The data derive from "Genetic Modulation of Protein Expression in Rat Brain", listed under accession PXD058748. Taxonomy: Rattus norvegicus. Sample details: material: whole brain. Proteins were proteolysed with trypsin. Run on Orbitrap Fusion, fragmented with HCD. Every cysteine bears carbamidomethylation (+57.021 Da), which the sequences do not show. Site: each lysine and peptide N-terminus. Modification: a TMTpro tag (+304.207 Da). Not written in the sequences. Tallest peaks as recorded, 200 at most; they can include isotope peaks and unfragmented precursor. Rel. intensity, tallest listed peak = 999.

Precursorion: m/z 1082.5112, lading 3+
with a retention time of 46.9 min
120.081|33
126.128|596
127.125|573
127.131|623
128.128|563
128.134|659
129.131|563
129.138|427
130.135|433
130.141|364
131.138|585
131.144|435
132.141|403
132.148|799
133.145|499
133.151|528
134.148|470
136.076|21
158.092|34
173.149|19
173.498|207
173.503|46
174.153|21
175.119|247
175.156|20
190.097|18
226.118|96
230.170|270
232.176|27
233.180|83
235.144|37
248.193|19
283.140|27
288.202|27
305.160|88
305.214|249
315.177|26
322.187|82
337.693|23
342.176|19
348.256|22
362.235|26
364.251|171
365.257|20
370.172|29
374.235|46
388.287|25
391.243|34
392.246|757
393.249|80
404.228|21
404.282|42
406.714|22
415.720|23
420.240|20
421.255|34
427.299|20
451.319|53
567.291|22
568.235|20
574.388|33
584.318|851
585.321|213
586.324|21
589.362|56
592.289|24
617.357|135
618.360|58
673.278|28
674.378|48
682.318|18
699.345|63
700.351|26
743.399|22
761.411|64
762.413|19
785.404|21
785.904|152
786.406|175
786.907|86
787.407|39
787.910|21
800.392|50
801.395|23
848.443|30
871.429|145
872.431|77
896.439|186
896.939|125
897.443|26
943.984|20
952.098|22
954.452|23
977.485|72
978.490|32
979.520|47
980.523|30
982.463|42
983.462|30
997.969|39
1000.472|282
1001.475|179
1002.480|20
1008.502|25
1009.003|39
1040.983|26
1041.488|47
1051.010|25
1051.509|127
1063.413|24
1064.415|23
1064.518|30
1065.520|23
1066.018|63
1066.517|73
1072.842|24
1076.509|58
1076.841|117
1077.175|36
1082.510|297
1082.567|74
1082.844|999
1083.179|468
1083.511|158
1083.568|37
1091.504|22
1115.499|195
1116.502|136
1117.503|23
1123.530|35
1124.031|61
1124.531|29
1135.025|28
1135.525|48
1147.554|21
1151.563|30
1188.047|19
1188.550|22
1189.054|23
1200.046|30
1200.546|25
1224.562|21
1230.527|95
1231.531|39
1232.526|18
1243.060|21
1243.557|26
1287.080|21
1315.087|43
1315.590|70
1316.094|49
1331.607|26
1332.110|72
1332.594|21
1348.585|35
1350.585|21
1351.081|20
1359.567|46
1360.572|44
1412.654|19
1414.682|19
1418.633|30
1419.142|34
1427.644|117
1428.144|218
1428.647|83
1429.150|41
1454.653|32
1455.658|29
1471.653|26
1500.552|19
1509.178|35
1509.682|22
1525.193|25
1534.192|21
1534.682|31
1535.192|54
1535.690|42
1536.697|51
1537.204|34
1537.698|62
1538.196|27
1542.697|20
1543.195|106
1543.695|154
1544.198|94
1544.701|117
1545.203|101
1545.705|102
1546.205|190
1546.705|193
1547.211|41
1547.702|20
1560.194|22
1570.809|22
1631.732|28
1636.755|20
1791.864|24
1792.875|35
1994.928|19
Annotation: y1 +R = 175.119, y2 +F = 322.187, y3 +V = 421.255, y4 +Y = 584.318, y5 +D = 699.345, y6 +T = 800.392, y7 +A = 871.429, y8 +E = 1000.472, y9 +D = 1115.499, y10 +D = 1230.527, y11 +E = 1359.567, y12 +K = 1791.864, y12^2 = 896.439, y15^2 +SSD = 1040.983, y16^2 +T = 1091.504, y17^2 +S = 1135.025, y19^2 +SE = 1243.060, y21^2 +GS = 1315.087, y23^2 +PQ = 1427.644, y23^3 = 952.098, b1 +S = 392.246, b3 +PQ = 617.357, b4 +G = 674.378, b5 +S = 761.411, b6 +S = 848.443, b7 +E = 977.485, b8 +S = 1064.518, b12 = 1454.653, b13^2 +K = 943.984, b14^2 +E = 1008.502, b15^2 +D = 1066.018, b16^2 +D = 1123.530, b17^2 +E = 1188.047, b20^2 +ATD = 1331.607, y1-NH3 = 158.092, y2-NH3 = 305.160, y3-NH3 = 404.228, y4-NH3 = 567.291, y5-NH3 = 682.318, y8-H2O = 982.463, y23-H2O^2 = 1418.633, b5-H2O = 743.399, b9-H2O = 1147.554, a1 = 364.251, a3 = 589.362, precursor-H2O^3 = 1076.509, precursor^3 = 1082.510, PQ internal = 226.118, PQG internal = 283.140, PQGS internal = 370.172, Imm-F = 120.081, Imm-Y = 136.076, cleaved tag = 305.214, reporter ion = 126.128, reporter ion = 127.125, reporter ion = 127.131, reporter ion = 128.128, reporter ion = 128.134, reporter ion = 129.131, reporter ion = 129.138, reporter ion = 130.135, reporter ion = 130.141, reporter ion = 131.138, reporter ion = 131.144, reporter ion = 132.141, reporter ion = 132.148, reporter ion = 133.145, reporter ion = 133.151, reporter ion = 134.148, a1+i = 365.257, b1+i = 393.249, y4+i = 585.321, y4+2i = 586.324, b3+i = 618.360, y5+i = 700.351, b5+i = 762.413, y6+i = 801.395, y7+i = 872.431, y12^2+i = 896.939, y12^2+2i = 897.443, b7+i = 978.490, y8-H2O+i = 983.462, y8+i = 1001.475, y8+2i = 1002.480, b14^2+i = 1009.003, y15^2+i = 1041.488, b8+i = 1065.520, b15^2+i = 1066.517, precursor-H2O^3+i = 1076.841, precursor-H2O^3+2i = 1077.175, precursor^3+i = 1082.844, precursor^3+2i = 1083.179, precursor^3+3i = 1083.511, y9+i = 1116.502, y9+2i = 1117.503, b16^2+i = 1124.031, b16^2+2i = 1124.531, y17^2+i = 1135.525, b17^2+i = 1188.550, b17^2+2i = 1189.054, y10+i = 1231.531, y10+2i = 1232.526, y19^2+i = 1243.557, y21^2+i = 1315.590, y21^2+2i = 1316.094, b20^2+i = 1332.110, y11+i = 1360.572, y23-H2O^2+i = 1419.142, y23^2+i = 1428.144, y23^2+2i = 1428.647, y23^2+3i = 1429.150, b12+i = 1455.658, y12+i = 1792.875
Peptide candidates:
#1 SPQGSSESTSSDKEDDEATDYVFR, probability 99%
Molecular formula: C123[13C]14H211N31[15N]4O55
Theoretical neutral mass: 3244.5141 Da
Precursor mass error: -0.7 ppm
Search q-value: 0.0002
Measured neutral mass: 3244.512 Da
Stretches of unproven order: P2-Q3, S10-D12